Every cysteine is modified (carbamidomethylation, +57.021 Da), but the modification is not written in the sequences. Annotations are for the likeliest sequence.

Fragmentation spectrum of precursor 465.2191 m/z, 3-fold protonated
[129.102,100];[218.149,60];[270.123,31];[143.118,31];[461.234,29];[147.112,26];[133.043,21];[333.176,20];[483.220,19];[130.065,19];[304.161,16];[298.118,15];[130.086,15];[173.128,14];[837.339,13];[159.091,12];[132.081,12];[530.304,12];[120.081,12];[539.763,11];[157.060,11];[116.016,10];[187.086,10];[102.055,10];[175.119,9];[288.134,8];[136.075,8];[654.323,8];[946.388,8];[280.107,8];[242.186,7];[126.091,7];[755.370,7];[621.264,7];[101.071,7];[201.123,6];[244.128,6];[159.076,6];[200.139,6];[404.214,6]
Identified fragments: a1 = 102.055; y1-18 = 129.102; y1-17 = 130.086; imm C(cam) = 133.043; y1 = 147.112; imm W = 159.091; y2-18 = 200.139; y2-17 = 201.123; y2 = 218.149; int. LK = 242.186; int. KD = 244.128; a2 = 288.134; b2-18 = 298.118; y3 = 333.176; y4 = 404.214; y5 = 461.234; y9^2 = 483.220; y10^2 = 539.763; y6 = 621.264; b5-18 = 654.323; b6-18 = 755.370; y8 = 837.339
Peptide: EWLKDTCGAN(+0.98)AK
Confidence: 99%
Modifications: deamidation on N10
Chemical formula: C59H92N16O21S
Monoisotopic mass: 1392.6344 Da
Precursor mass error: +0.8 ppm
Intensity explained: 64%
Protein's organism: Homo sapiens
Residues the ladder does not order: E1-W2, D5-T6

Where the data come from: The material is from Homo sapiens. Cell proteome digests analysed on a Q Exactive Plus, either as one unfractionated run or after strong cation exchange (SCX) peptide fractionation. The proteins were cleaved with trypsin. Tandem mass spectra were obtained by HCD.